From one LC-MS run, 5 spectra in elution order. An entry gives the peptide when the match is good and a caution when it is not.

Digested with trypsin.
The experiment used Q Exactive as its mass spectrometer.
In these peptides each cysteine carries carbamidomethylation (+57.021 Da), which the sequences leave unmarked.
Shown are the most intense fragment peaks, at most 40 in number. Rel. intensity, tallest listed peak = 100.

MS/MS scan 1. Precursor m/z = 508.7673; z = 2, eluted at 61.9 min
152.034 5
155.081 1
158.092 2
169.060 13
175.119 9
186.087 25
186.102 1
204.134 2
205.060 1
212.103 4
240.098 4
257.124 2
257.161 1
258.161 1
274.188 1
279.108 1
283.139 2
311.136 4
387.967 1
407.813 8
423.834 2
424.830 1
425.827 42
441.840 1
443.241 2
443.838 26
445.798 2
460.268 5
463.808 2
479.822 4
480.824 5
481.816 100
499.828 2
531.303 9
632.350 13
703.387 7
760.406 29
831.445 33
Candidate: none found

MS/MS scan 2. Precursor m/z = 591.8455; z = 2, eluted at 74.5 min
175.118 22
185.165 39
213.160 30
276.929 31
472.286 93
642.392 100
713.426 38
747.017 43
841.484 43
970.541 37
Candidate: VLEQAGLPVTR
Chance of being right: 99%
Calculated mass: 1181.6768 Da
Share of listed intensity explained: 77%
Cleavages seen: 6 of 10
Order not fixed by the main ion series: V1-L2, G6-L7, P8-T10
Identified fragments: 175.12 -> y1+ | 472.29 -> y4+ | 642.39 -> y6+ | 713.43 -> y7+ | 841.48 -> y8+ | 213.16 -> b2+ | 185.17 -> a2+

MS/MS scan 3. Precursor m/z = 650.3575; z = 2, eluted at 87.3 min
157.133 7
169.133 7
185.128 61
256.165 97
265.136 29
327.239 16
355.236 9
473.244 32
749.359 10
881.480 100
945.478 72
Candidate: IAAVPVGEAM[+15.9949]LGR
Chance of being right: 90%
Calculated mass: 1298.7017 Da
Share of listed intensity explained: 92%
Cleavages seen: 4 of 12
Order not fixed by the main ion series: I1-A2, P5-V6, G7-R13
Identified fragments: 749.36 -> y7+ | 945.48 -> y9+ | 473.24 -> y9++ | 185.13 -> b2+ | 256.17 -> b3+ | 355.24 -> b4+ | 881.48 -> y9-CH4SO+ | 157.13 -> a2+ | 327.24 -> a4+

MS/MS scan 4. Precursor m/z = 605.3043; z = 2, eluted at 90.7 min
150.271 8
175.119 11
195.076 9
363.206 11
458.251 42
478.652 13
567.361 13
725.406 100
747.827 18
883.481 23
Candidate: NPDGTPAVPWR
Chance of being right: 90%
Calculated mass: 1208.5938 Da
Share of listed intensity explained: 79%
Cleavages seen: 4 of 10
Order not fixed by the main ion series: N1-D3, G4-T5, P6-V8, P9-W10
Identified fragments: 175.12 -> y1+ | 458.25 -> y3+ | 725.41 -> y6+ | 363.21 -> y6++ | 883.48 -> y8+ | 195.08 -> b2-NH3+

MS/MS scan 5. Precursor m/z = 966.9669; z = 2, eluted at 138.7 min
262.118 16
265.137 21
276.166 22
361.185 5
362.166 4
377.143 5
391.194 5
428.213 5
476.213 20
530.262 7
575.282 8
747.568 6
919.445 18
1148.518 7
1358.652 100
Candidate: VDFNVPLNDAGAITDDTR
Chance of being right: 90%
Calculated mass: 1931.9225 Da
Share of listed intensity explained: 83%
Cleavages seen: 6 of 17
Order not fixed by the main ion series: V1-N4, P6-L7, N8-D9, A10-D15, T17-R18
Identified fragments: 276.17 -> y2+ | 391.19 -> y3+ | 919.45 -> y9+ | 1148.52 -> y11+ | 1358.65 -> y13+ | 476.21 -> b4+ | 575.28 -> b5+ | 262.12 -> internal-FN | 361.19 -> internal-FNV | 377.14 -> internal-DFN